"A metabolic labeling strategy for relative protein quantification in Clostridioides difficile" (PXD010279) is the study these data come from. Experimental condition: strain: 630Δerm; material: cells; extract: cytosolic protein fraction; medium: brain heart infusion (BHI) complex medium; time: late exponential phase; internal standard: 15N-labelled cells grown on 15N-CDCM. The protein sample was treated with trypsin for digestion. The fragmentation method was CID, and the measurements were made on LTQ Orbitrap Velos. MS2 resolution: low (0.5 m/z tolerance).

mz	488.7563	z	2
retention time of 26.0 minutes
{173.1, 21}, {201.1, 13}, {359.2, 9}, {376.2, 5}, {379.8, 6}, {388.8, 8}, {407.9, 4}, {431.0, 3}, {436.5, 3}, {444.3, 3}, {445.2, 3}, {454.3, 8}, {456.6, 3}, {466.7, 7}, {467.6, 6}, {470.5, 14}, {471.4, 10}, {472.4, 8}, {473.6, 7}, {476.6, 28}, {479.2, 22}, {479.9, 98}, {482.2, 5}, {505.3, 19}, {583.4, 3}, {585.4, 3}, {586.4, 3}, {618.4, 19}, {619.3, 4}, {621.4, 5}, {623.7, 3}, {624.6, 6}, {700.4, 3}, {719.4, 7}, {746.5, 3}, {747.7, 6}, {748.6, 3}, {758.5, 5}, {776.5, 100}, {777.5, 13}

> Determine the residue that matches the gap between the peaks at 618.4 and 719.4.
Taking the difference yields 101.0, in agreement with threonine (T), residue mass 101.0.

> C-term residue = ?
Arginine, i.e. R.

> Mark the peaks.
173.1: a2+
201.1: b2+
359.2: b4+ or y3-NH3+
376.2: y3+
388.8: y7++
444.3: a5+
454.3: b5-H2O+
472.4: b5+
479.9: precursor-H2O++
505.3: y4+
583.4: b6-H2O+
618.4: y5+
619.3: y5+ isotope
719.4: y6+
758.5: y7-H2O+
776.5: y7+
777.5: y7+ isotope

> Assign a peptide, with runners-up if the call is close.
SIGTLENSR (confident, 99%)

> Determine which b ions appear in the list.
b2 and b5.

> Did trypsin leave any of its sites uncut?
None present.

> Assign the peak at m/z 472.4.
Identity of m/z 472.4: b5+ - the first 5 residues (SIGTL), charge 1+.